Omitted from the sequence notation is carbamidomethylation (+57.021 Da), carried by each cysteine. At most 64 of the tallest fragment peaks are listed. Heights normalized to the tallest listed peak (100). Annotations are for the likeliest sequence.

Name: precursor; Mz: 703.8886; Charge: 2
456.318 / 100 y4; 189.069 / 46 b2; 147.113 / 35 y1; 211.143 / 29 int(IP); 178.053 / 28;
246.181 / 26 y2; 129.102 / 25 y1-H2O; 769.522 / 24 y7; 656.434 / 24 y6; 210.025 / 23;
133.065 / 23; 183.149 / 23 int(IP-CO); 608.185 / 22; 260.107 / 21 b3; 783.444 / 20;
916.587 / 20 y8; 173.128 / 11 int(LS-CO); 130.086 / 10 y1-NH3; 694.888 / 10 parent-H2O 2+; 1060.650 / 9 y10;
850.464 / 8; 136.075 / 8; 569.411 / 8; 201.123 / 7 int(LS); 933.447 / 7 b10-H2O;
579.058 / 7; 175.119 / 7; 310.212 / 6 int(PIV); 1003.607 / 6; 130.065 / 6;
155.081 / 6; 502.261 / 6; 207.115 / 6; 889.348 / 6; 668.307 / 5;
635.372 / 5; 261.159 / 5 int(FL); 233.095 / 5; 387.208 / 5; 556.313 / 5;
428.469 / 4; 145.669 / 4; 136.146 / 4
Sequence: MGASGSFLSIPIVK
Estimated confidence: very strong, 99%
Alternatives: none
Modified residues: none; Precursor error: -0.9 ppm; Share of listed intensity explained: 66%; Bonds covered: 9 of 13; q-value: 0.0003; Protein match: Vacuolar protein sorting-associated protein VTA1 homolog (vta1, Q55B11); Measured neutral mass: 1405.763 Da; Residues whose order the peaks leave open: M1-G2, G5-S6, S9-I10, P11-I12

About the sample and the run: The biological material was derived from Dictyostelium discoideum. Sample conditions: strain: AX3; genotype: wild type; treatment: immunoprecipitation with anti-O-Ser-fucose antibody; extract: anti-FOS immunoprecipitate. Enzymatic digestion was performed using trypsin. Mass spectrometer: Q Exactive Plus. Fragmentation method: HCD.